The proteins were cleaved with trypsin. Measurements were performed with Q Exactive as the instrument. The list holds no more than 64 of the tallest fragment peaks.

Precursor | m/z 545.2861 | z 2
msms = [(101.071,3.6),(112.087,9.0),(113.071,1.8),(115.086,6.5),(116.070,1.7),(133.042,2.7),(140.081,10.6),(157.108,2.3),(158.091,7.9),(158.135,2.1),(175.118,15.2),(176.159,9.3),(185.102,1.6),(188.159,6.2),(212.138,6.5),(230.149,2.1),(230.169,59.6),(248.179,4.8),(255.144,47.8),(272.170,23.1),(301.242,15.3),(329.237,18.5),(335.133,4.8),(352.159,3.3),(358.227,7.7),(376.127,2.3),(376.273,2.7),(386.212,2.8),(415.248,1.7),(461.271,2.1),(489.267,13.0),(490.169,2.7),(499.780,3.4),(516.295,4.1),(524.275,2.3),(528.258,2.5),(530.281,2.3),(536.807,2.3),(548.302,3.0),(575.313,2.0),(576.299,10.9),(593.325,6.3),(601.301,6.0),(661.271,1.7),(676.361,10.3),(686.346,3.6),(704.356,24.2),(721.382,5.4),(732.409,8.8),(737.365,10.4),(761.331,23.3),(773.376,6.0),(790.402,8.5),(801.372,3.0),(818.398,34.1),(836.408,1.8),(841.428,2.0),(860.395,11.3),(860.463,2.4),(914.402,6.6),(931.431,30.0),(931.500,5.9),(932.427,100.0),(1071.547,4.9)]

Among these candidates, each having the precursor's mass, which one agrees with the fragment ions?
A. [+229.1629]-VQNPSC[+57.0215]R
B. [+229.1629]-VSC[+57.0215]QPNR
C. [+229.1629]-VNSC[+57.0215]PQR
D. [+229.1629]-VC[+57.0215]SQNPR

The answer is [+229.1629]-VC[+57.0215]SQNPR, option D.

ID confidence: 0.99
Peak labels: 230.169 = cleaved tag, 255.144 = y2-NH3, 818.398 = b5, 704.356 = b4, 761.331 = y6, 272.170 = y2, 329.237 = b1, 301.242 = a1, 175.118 = y1, 489.267 = b2, 576.299 = b3, 676.361 = a4, 112.087 = imm. R-NH3, 790.402 = a5, 158.091 = y1-NH3, 601.301 = y5, 686.346 = b4-H2O, 101.071 = imm. Q, 801.372 = b5-NH3, 548.302 = a3, 386.212 = y3, 133.042 = imm. C(cam), 490.169 = int(C[+57.0215]SQN), 376.127 = int(C[+57.0215]SQ), 157.108 = y1-H2O, 461.271 = a2